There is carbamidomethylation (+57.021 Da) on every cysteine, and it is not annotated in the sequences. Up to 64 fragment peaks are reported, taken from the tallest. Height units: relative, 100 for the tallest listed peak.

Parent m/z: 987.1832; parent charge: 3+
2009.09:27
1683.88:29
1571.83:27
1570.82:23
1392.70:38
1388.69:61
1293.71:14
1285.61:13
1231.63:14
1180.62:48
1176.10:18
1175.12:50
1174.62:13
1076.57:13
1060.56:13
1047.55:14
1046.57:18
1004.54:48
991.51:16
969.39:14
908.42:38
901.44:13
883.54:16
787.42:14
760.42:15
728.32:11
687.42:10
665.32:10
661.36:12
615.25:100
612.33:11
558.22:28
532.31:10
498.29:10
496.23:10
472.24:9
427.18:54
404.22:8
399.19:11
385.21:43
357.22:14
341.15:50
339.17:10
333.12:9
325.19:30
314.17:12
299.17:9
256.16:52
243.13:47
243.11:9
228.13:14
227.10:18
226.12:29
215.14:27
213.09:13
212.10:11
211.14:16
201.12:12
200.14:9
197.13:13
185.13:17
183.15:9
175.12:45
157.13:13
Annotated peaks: y3 +QEK at 404.22, y4 +K at 532.31, y5 +E at 661.36, y6 +V at 760.42, y10 at 1180.62, y11 +L at 1293.71, y13 +NY at 1570.82, y14 +L at 1683.88, y17^2 +PQV at 1004.54, y20^2 +PDQ at 1174.62, y21^2 +N at 1231.63, b3 +AAL at 256.16, b4 +E at 385.21, b5 +L at 498.29, b6 +N at 612.33, a4 at 357.22, int(ALE) at 314.17, int(LNP) at 325.19, int(PDQ) at 341.15, int(PDQPQV) at 665.32, y13 13C at 1571.83
Candidate: AALELNPDQPQVLNYLGYSLVEKQEK - 99%
PTMs: none | Calculated mass: 2958.5339 Da | Matched intensity: 34% | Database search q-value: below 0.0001 | From protein: TPR domain protein (SPO0317, Q5LX99) | Location: 463-488 | Observed mass: 2958.528 Da

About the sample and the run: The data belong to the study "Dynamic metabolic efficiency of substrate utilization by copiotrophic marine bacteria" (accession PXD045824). Species in the dataset: Alteromonas macleodii and Ruegeria pomeroyi DSS-3. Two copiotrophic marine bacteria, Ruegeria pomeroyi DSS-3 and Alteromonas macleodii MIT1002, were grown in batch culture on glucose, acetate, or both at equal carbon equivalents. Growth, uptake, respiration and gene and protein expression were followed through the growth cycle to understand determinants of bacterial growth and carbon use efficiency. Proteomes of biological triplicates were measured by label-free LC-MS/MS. Cleavage enzyme: trypsin. Source instrument: Orbitrap Fusion.